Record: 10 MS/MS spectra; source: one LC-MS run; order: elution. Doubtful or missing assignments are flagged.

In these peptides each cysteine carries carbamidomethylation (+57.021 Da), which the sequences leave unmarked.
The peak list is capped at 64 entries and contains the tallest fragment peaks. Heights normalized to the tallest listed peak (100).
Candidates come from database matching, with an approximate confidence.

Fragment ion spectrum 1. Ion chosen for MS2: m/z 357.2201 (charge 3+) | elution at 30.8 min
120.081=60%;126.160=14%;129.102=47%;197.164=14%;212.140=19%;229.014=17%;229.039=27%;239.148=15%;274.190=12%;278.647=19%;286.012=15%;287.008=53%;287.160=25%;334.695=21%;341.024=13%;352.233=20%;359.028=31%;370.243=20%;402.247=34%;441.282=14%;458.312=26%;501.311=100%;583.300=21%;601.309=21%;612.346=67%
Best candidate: KLQAQVRIGG (good, 90%)
PTMs: none; Elemental formula: C46H84N16O13; Intensity explained: 38%; Bonds covered: 4 of 9; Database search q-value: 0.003
Assignments:
120.081=60% none;126.160=14% none;129.102=47% none;197.164=14% none;212.140=19% b4-18^2+;229.014=17% none;229.039=27% none;239.148=15% none;274.190=12% none;278.647=19% none;286.012=15% none;287.008=53% none;287.160=25% none;334.695=21% none;341.024=13% none;352.233=20% b3-18;359.028=31% none;370.243=20% b3;402.247=34% y4;441.282=14% b4;458.312=26% none;501.311=100% y5;583.300=21% none;601.309=21% none;612.346=67% y6-17

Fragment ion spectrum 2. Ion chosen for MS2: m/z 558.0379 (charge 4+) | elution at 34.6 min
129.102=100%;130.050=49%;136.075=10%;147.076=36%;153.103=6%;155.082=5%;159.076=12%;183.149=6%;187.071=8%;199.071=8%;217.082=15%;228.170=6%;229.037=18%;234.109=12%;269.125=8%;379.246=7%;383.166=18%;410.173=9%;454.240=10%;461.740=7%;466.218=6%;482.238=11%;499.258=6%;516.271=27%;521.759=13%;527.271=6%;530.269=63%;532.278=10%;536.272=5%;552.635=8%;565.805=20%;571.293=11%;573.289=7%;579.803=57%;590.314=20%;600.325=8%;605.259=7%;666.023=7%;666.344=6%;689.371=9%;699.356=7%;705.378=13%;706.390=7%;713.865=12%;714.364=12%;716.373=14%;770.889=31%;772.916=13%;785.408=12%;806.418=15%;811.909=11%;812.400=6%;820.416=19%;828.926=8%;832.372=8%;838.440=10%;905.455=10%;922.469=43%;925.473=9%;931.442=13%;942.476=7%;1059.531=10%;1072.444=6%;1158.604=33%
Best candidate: KVGSLDNAHHVPGGGNVKIDSQ (firm, 99%)
PTMs: none; Elemental formula: C94H153N31O32; Intensity explained: 59%; Bonds covered: 12 of 21; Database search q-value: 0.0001
Assignments:
129.102=100% none;130.050=49% y1-17;136.075=10% none;147.076=36% y1;153.103=6% none;155.082=5% internal PG;159.076=12% none;183.149=6% none;187.071=8% none;199.071=8% none;217.082=15% y2-17;228.170=6% b2;229.037=18% none;234.109=12% y2;269.125=8% internal PGGG;379.246=7% none;383.166=18% internal PGGGN;410.173=9% none;454.240=10% none;461.740=7% b9^2+;466.218=6% none;482.238=11% internal PGGGNV;499.258=6% none;516.271=27% none;521.759=13% b10-17^2+;527.271=6% y11-18^2+;530.269=63% b10^2+;532.278=10% none;536.272=5% y11^2+;552.635=8% none;565.805=20% none;571.293=11% b11-17^2+;573.289=7% y5-17;579.803=57% b11^2+;590.314=20% y5;600.325=8% b6;605.259=7% none;666.023=7% b20^3+;666.344=6% none;689.371=9% y6;699.356=7% none;705.378=13% none;706.390=7% none;713.865=12% b15^2+;714.364=12% b7;716.373=14% none;770.889=31% b16^2+;772.916=13% none;785.408=12% b8;806.418=15% y16-18^2+;811.909=11% b17-17^2+;812.400=6% none;820.416=19% b17^2+;828.926=8% none;832.372=8% none;838.440=10% none;905.455=10% b9-17;922.469=43% b9;925.473=9% none;931.442=13% none;942.476=7% none;1059.531=10% b10;1072.444=6% none;1158.604=33% b11

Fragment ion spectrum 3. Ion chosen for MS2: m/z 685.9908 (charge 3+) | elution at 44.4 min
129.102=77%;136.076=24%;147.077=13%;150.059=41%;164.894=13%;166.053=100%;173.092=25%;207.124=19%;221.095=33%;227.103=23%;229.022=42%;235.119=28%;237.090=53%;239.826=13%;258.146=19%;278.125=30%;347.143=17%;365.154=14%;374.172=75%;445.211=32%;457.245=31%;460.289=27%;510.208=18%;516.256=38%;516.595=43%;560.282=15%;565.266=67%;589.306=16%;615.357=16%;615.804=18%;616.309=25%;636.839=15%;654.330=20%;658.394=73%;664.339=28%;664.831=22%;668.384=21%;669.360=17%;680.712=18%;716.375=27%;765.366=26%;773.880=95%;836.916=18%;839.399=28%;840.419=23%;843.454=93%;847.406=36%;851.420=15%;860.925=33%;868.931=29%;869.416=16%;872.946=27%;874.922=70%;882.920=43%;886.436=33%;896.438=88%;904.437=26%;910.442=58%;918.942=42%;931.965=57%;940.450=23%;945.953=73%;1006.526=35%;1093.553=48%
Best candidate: KARLAEQAERYDDMAAAM(ox) (good, 90%)
PTMs: oxidation on M18; Elemental formula: C84H138N26O30S2; Intensity explained: 26%; Bonds covered: 6 of 17; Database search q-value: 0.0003
Assignments:
129.102=77% none;136.076=24% imm(Y);147.077=13% none;150.059=41% none;164.894=13% none;166.053=100% y1;173.092=25% y2-64;207.124=19% none;221.095=33% none;227.103=23% none;229.022=42% none;235.119=28% none;237.090=53% y2;239.826=13% none;258.146=19% none;278.125=30% none;347.143=17% none;365.154=14% none;374.172=75% none;445.211=32% none;457.245=31% none;460.289=27% none;510.208=18% y5;516.256=38% none;516.595=43% none;560.282=15% none;565.266=67% none;589.306=16% none;615.357=16% none;615.804=18% none;616.309=25% none;636.839=15% none;654.330=20% none;658.394=73% none;664.339=28% none;664.831=22% none;668.384=21% none;669.360=17% none;680.712=18% none;716.375=27% b12^2+;765.366=26% b13-17^2+;773.880=95% b13^2+;836.916=18% none;839.399=28% b14^2+;840.419=23% none;843.454=93% none;847.406=36% none;851.420=15% none;860.925=33% none;868.931=29% none;869.416=16% none;872.946=27% none;874.922=70% b15^2+;882.920=43% none;886.436=33% none;896.438=88% none;904.437=26% none;910.442=58% b16^2+;918.942=42% none;931.965=57% none;940.450=23% none;945.953=73% b17^2+;1006.526=35% none;1093.553=48% none

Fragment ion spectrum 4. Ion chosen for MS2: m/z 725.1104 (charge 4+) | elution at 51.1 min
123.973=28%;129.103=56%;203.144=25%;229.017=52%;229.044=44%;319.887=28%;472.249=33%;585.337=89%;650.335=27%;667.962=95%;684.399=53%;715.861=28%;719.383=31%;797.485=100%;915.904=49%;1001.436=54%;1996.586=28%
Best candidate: KQNPSTREAEEETTNDNGVLVLEPAR (tentative, 60%); alternatively something unlisted (tentative, 40%)
Assignments:
123.973=28% none;129.103=56% none;203.144=25% none;229.017=52% none;229.044=44% none;319.887=28% none;472.249=33% y4;585.337=89% y5;650.335=27% none;667.962=95% b18^3+;684.399=53% y6;715.861=28% none;719.383=31% none;797.485=100% y7;915.904=49% b16^2+;1001.436=54% b18^2+;1996.586=28% none

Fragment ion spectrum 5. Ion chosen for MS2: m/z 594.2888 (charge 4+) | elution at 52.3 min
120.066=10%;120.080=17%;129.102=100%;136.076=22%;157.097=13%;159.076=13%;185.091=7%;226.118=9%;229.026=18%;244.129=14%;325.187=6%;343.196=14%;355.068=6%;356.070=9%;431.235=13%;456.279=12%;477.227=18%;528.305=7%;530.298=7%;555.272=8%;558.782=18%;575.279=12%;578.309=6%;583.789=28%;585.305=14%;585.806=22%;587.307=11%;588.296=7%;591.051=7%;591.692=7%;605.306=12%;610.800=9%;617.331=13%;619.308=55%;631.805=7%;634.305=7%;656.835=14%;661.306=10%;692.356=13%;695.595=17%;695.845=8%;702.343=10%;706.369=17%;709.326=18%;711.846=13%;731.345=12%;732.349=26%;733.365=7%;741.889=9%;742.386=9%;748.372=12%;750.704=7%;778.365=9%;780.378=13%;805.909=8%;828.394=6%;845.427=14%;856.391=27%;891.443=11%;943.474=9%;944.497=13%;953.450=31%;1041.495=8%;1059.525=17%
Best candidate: KNVLGHM(ox)QQGGAPSPFDRNFGT (good, 90%)
PTMs: oxidation on M7; Elemental formula: C102H156N32O32S; Intensity explained: 30%; Bonds covered: 9 of 21; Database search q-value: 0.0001
Assignments:
120.066=10% y1;120.080=17% imm(F);129.102=100% none;136.076=22% none;157.097=13% none;159.076=13% y2-18;185.091=7% none;226.118=9% b2-17;229.026=18% none;244.129=14% none;325.187=6% b6^2+;343.196=14% none;355.068=6% none;356.070=9% none;431.235=13% none;456.279=12% none;477.227=18% y8^2+;528.305=7% none;530.298=7% none;555.272=8% b10^2+;558.782=18% none;575.279=12% b11-17^2+;578.309=6% none;583.789=28% b11^2+;585.305=14% none;585.806=22% none;587.307=11% none;588.296=7% none;591.051=7% none;591.692=7% none;605.306=12% none;610.800=9% b12-17^2+;617.331=13% none;619.308=55% b12^2+;631.805=7% none;634.305=7% none;656.835=14% none;661.306=10% none;692.356=13% none;695.595=17% none;695.845=8% none;702.343=10% b14-18^2+;706.369=17% none;709.326=18% y6;711.846=13% none;731.345=12% none;732.349=26% none;733.365=7% b20^3+;741.889=9% none;742.386=9% none;748.372=12% none;750.704=7% none;778.365=9% none;780.378=13% none;805.909=8% none;828.394=6% none;845.427=14% none;856.391=27% y7;891.443=11% none;943.474=9% none;944.497=13% none;953.450=31% y8;1041.495=8% none;1059.525=17% none

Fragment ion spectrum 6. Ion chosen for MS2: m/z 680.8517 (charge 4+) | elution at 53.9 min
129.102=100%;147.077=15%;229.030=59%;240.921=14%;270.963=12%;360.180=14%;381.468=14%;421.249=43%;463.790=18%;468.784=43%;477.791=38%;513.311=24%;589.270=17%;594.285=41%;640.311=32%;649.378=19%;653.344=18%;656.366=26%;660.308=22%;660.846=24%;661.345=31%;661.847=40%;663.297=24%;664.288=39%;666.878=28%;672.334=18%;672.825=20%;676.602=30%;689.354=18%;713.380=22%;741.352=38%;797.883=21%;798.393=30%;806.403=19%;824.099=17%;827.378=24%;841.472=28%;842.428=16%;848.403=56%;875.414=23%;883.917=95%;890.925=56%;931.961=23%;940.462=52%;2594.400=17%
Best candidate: KRELEGKLATLSDQVNRRDFESE (good, 90%)
PTMs: none; Elemental formula: C114H190N36O41; Intensity explained: 33%; Bonds covered: 5 of 22; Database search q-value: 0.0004
Assignments:
129.102=100% none;147.077=15% none;229.030=59% none;240.921=14% none;270.963=12% none;360.180=14% none;381.468=14% none;421.249=43% b7^2+;463.790=18% none;468.784=43% b8-18^2+;477.791=38% b8^2+;513.311=24% b9^2+;589.270=17% none;594.285=41% none;640.311=32% y10^2+;649.378=19% none;653.344=18% none;656.366=26% none;660.308=22% none;660.846=24% none;661.345=31% none;661.847=40% none;663.297=24% none;664.288=39% none;666.878=28% none;672.334=18% none;672.825=20% none;676.602=30% prec-17^4+;689.354=18% none;713.380=22% none;741.352=38% none;797.883=21% y13^2+;798.393=30% none;806.403=19% none;824.099=17% none;827.378=24% none;841.472=28% none;842.428=16% none;848.403=56% y14^2+;875.414=23% y15-17^2+;883.917=95% y15^2+;890.925=56% none;931.961=23% none;940.462=52% y16^2+;2594.400=17% none

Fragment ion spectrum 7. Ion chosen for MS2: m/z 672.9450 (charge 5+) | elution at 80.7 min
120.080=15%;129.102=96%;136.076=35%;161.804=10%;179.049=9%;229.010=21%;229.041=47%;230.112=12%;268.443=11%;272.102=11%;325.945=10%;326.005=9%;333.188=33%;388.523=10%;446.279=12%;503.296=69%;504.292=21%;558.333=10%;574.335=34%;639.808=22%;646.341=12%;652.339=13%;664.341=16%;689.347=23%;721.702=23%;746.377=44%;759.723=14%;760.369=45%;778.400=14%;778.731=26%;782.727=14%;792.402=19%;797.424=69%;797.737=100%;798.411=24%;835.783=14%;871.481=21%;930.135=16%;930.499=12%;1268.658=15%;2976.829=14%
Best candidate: KYLDEDTIYHLQPSGRFVIGGPQGDAGLTGR (good, 90%)
PTMs: none; Elemental formula: C149H230N42O47; Intensity explained: 45%; Bonds covered: 11 of 30; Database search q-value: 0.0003
Assignments:
120.080=15% imm(F);129.102=96% none;136.076=35% imm(Y);161.804=10% none;179.049=9% none;229.010=21% none;229.041=47% none;230.112=12% none;268.443=11% none;272.102=11% none;325.945=10% none;326.005=9% none;333.188=33% y3;388.523=10% none;446.279=12% y4;503.296=69% y5;504.292=21% none;558.333=10% none;574.335=34% y6;639.808=22% b10^2+;646.341=12% none;652.339=13% none;664.341=16% none;689.347=23% y7;721.702=23% b18^3+;746.377=44% y8;759.723=14% none;760.369=45% b12^2+;778.400=14% b20^3+;778.731=26% b20^3+ isotope;782.727=14% none;792.402=19% none;797.424=69% b21^3+;797.737=100% none;798.411=24% none;835.783=14% none;871.481=21% none;930.135=16% none;930.499=12% none;1268.658=15% none;2976.829=14% none

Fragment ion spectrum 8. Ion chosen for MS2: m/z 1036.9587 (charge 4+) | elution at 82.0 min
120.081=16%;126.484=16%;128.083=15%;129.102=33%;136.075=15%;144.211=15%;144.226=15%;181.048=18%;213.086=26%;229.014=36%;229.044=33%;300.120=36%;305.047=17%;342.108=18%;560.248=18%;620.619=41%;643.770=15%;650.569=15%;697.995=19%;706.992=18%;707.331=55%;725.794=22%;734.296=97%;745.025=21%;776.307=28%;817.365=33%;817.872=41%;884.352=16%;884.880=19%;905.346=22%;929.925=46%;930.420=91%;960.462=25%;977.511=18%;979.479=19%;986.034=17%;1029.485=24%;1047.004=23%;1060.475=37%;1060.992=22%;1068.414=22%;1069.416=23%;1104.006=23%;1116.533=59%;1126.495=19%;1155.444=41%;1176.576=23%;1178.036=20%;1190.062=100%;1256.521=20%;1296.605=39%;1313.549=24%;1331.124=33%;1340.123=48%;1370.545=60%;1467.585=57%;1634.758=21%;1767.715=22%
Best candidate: KEAEEEFWYRQHPQPYIFPDSPGGTSYERYDCY (good, 90%)
PTMs: only the fixed ones; Elemental formula: C189H254N46O59S; Intensity explained: 52%; Bonds covered: 12 of 32; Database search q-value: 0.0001
Assignments:
120.081=16% imm(F);126.484=16% none;128.083=15% none;129.102=33% none;136.075=15% imm(Y);144.211=15% none;144.226=15% none;181.048=18% none;213.086=26% internal PD;229.014=36% none;229.044=33% none;300.120=36% internal PDS;305.047=17% none;342.108=18% y2;560.248=18% none;620.619=41% none;643.770=15% none;650.569=15% none;697.995=19% none;706.992=18% b16^3+;707.331=55% none;725.794=22% y12-17^2+;734.296=97% y12^2+;745.025=21% none;776.307=28% y5;817.365=33% b12^2+;817.872=41% b12^2+ isotope;884.352=16% none;884.880=19% none;905.346=22% y6;929.925=46% b14^2+;930.420=91% b14^2+ isotope;960.462=25% none;977.511=18% none;979.479=19% none;986.034=17% none;1029.485=24% none;1047.004=23% none;1060.475=37% none;1060.992=22% none;1068.414=22% y7;1069.416=23% y7 isotope;1104.006=23% none;1116.533=59% b17^2+;1126.495=19% none;1155.444=41% y8;1176.576=23% none;1178.036=20% none;1190.062=100% b18^2+;1256.521=20% y21^2+;1296.605=39% none;1313.549=24% none;1331.124=33% b21-17^2+;1340.123=48% none;1370.545=60% y11;1467.585=57% y12;1634.758=21% none;1767.715=22% none

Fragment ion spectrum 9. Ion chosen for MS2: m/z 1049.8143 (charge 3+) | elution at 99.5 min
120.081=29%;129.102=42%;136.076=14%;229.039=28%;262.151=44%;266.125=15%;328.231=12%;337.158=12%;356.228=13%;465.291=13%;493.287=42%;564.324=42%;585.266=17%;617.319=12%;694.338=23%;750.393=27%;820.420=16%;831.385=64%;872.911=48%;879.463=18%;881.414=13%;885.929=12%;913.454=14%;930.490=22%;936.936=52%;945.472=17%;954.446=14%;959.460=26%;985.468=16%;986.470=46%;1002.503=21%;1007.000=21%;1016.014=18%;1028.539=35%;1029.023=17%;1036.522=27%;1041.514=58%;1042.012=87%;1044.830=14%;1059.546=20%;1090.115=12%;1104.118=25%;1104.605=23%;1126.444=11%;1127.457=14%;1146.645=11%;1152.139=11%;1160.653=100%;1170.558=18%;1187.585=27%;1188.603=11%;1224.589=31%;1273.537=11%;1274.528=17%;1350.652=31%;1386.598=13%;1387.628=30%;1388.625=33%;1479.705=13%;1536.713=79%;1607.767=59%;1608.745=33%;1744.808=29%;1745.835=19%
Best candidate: KCNENYTTDFIFNLYSEEGKGIFDSR (good, 90%)
PTMs: only the fixed ones; Elemental formula: C139H203N35O47S; Intensity explained: 22%; Bonds covered: 8 of 25; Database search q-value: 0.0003
Assignments:
120.081=29% imm(F);129.102=42% none;136.076=14% imm(Y);229.039=28% none;262.151=44% y2;266.125=15% none;328.231=12% none;337.158=12% none;356.228=13% none;465.291=13% none;493.287=42% none;564.324=42% none;585.266=17% none;617.319=12% none;694.338=23% y6;750.393=27% none;820.420=16% none;831.385=64% none;872.911=48% y15-17^2+;879.463=18% y8;881.414=13% y15^2+;885.929=12% none;913.454=14% none;930.490=22% none;936.936=52% none;945.472=17% none;954.446=14% none;959.460=26% none;985.468=16% none;986.470=46% none;1002.503=21% y17-18^2+;1007.000=21% none;1016.014=18% none;1028.539=35% none;1029.023=17% none;1036.522=27% none;1041.514=58% none;1042.012=87% none;1044.830=14% none;1059.546=20% none;1090.115=12% none;1104.118=25% none;1104.605=23% none;1126.444=11% b9;1127.457=14% b9 isotope;1146.645=11% none;1152.139=11% none;1160.653=100% none;1170.558=18% none;1187.585=27% none;1188.603=11% none;1224.589=31% y11;1273.537=11% b10;1274.528=17% none;1350.652=31% none;1386.598=13% b11;1387.628=30% y12;1388.625=33% y12 isotope;1479.705=13% none;1536.713=79% none;1607.767=59% none;1608.745=33% none;1744.808=29% y15-17;1745.835=19% none

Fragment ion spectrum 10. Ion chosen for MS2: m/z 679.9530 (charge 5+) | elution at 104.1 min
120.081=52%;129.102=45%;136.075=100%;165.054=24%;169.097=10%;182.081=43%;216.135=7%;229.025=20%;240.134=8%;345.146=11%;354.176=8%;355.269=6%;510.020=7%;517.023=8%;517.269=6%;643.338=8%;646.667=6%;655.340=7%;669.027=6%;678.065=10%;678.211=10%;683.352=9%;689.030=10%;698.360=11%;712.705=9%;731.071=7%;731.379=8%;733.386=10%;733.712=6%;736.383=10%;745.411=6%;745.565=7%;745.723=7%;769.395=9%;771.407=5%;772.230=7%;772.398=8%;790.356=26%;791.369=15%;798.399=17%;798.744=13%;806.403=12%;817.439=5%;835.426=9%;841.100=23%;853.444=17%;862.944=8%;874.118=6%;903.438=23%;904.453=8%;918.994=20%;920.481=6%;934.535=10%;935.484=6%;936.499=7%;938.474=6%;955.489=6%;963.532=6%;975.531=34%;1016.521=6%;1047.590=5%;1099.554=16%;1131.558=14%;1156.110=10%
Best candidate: KLICCDILDVLDKHLIPAANTGESKVFYY (good, 90%)
PTMs: only the fixed ones; Elemental formula: C154H243N37O45S2; Intensity explained: 47%; Bonds covered: 11 of 28; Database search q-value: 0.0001
Assignments:
120.081=52% imm(F);129.102=45% none;136.075=100% imm(Y);165.054=24% none;169.097=10% internal PA;182.081=43% y1;216.135=7% internal SK;229.025=20% none;240.134=8% internal PAA;345.146=11% y2;354.176=8% internal PAAN;355.269=6% b3;510.020=7% none;517.023=8% none;517.269=6% none;643.338=8% none;646.667=6% y17^3+;655.340=7% none;669.027=6% none;678.065=10% none;678.211=10% none;683.352=9% none;689.030=10% none;698.360=11% none;712.705=9% none;731.071=7% none;731.379=8% none;733.386=10% none;733.712=6% none;736.383=10% none;745.411=6% none;745.565=7% none;745.723=7% none;769.395=9% none;771.407=5% none;772.230=7% none;772.398=8% none;790.356=26% b6;791.369=15% none;798.399=17% none;798.744=13% none;806.403=12% y6;817.439=5% none;835.426=9% none;841.100=23% none;853.444=17% b14-18^2+;862.944=8% none;874.118=6% none;903.438=23% b7;904.453=8% none;918.994=20% b15^2+;920.481=6% none;934.535=10% none;935.484=6% none;936.499=7% none;938.474=6% none;955.489=6% none;963.532=6% none;975.531=34% b16^2+;1016.521=6% b8;1047.590=5% none;1099.554=16% none;1131.558=14% b9;1156.110=10% none

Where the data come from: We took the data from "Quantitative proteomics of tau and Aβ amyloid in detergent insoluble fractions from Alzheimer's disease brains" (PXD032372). The biological material was derived from Homo sapiens. Experimental condition: material: frontal cortex; clinical group: Alzheimer's disease. The peptides come from proteins digested with Lys-N. Fragmentation was carried out by HCD, with Orbitrap Eclipse as the instrument.